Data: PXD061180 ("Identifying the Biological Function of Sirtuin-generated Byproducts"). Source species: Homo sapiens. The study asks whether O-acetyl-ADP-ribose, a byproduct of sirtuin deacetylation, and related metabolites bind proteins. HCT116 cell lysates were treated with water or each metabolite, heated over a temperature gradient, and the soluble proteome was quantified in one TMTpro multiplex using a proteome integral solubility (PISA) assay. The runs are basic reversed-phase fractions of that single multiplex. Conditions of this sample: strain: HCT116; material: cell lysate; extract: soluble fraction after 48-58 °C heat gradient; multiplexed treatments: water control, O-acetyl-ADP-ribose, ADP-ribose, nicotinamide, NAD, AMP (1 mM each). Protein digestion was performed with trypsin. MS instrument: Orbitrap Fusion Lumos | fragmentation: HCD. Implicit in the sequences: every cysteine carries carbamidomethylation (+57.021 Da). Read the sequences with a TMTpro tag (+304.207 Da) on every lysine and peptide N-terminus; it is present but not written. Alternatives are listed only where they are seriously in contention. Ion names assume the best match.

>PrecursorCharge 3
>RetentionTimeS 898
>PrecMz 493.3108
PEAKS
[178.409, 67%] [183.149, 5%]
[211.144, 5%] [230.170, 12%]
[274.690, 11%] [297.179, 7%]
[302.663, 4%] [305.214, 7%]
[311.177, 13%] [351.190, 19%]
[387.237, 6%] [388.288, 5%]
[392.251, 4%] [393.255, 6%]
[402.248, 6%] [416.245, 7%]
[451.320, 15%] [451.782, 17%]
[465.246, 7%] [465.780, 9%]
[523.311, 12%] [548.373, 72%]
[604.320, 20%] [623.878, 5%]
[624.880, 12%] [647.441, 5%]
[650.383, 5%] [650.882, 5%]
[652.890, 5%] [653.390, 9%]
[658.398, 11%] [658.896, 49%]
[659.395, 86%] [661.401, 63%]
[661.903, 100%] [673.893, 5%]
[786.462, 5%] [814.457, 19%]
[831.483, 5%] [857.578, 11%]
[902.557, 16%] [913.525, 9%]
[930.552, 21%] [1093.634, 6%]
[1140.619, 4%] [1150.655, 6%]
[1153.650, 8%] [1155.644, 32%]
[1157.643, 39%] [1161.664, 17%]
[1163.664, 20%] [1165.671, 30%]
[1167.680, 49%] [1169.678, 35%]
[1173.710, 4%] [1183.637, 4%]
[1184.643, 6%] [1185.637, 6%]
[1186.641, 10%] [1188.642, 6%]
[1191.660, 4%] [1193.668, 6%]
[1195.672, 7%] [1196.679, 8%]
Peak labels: 451.320 (y1 +K); 548.373 (y2 +P); 274.690 (y2²⁺); 647.441 (y3 +V); 857.578 (y5 +PL); 465.246 (b1 +C); 311.177 (b2²⁺ +R); 831.483 (b4 +PL); 416.245 (b4²⁺); 930.552 (b5 +V); 465.780 (b5²⁺); 604.320 (b2-NH3); 302.663 (b2-NH3²⁺); 351.190 (b3-NH3²⁺); 814.457 (b4-NH3); 913.525 (b5-NH3); 902.557 (a5); 305.214 (tag ion)
Top hit: CRPLVPK (0.98)
PTMs: only the fixed ones
Calculated mass: 1476.9096 Da
Explained intensity: 25%
Cleavages seen: 5 of 6
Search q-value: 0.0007